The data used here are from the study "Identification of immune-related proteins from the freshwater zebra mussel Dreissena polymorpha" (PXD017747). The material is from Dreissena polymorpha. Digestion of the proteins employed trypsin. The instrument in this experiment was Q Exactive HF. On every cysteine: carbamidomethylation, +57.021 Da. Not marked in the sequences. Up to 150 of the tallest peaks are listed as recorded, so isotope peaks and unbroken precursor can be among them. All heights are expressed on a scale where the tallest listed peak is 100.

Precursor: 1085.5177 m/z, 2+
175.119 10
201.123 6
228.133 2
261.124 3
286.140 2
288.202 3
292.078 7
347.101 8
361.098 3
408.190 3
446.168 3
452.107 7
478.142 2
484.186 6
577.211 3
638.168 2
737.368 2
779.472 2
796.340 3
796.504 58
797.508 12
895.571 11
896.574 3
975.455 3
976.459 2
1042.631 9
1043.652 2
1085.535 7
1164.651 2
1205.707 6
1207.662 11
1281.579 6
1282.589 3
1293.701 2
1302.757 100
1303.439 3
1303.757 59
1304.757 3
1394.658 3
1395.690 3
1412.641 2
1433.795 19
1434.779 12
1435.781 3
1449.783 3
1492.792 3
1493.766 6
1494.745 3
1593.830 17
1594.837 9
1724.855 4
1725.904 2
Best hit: VGECMCMPYFVPGGLLALR (0.99)
Monoisotopic mass: 2169.0243 Da
Precursor mass error: -1.6 ppm
Cleavages seen: 11 of 18
Source protein: Cornifelin (DPMN_054668, A0A9D4CQT2)
Position in protein: 57-75
Stretches of unproven order: V1-E3, P12-A17
Interpreted peaks: y12 at 1302.76, y12+i at 1303.76, y8 at 796.50, y13 at 1433.80, y14 at 1593.83, y8+i at 797.51, y9 at 895.57, y1 at 175.12, y14+i at 1594.84, y10 at 1042.63, GEC internal at 347.10, CM internal at 292.08, CMC internal at 452.11, y11 at 1205.71, y15 at 1724.86, b4 at 446.17, y9+i at 896.57, y12+2i at 1304.76, b5 at 577.21, PY internal at 261.12, PYF internal at 408.19, y2 at 288.20, GGL internal at 228.13, b3 at 286.14, GECM internal at 478.14, y8-17 at 779.47